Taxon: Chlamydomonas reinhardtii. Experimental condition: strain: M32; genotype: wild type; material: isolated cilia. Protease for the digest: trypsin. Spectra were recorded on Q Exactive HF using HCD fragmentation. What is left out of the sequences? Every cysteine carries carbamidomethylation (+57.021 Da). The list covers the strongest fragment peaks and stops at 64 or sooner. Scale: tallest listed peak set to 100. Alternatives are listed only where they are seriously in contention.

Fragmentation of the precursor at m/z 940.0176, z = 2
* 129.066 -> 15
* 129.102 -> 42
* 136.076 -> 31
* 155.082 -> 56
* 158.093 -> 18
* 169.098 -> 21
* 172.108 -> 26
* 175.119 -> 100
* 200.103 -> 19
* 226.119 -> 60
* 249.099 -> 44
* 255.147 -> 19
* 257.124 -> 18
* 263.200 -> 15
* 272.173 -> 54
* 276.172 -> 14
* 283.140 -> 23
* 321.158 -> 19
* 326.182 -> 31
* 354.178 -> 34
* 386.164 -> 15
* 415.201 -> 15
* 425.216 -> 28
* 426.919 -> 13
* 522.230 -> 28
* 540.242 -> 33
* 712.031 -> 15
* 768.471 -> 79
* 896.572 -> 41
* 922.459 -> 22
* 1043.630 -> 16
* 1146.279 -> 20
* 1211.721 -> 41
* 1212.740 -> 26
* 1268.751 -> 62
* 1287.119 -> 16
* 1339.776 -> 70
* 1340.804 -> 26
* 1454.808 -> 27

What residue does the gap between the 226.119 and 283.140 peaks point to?
The residue matching the gap of 57.021 is glycine (G), residue mass 57.021.

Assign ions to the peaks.
129.066  internal GA
155.082  b2
158.093  y1-NH3
169.098  internal PA
175.119  y1
200.103  internal AGA
226.119  b3
255.147  y2-NH3
257.124  internal GAGA
272.173  y2
276.172  internal FK
283.140  b4
326.182  a5
354.178  b5
425.216  b6
522.230  b7-H2O
540.242  b7
768.471  y7
896.572  y8
1043.630  y9
1211.721  y11
1268.751  y12
1339.776  y13
1454.808  y14

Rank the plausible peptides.
PGAGAADAGPAFKPASLKPR, near certain, 99%

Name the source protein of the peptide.
Cilia-and flagella-associated protein 96 (CHLRE_03g146127v5, A8J2Y0), residues 269 to 288.

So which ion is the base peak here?
m/z 175.119 is labelled y1, which refers to the last residue (R), charge 1+.

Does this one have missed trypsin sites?
No, none.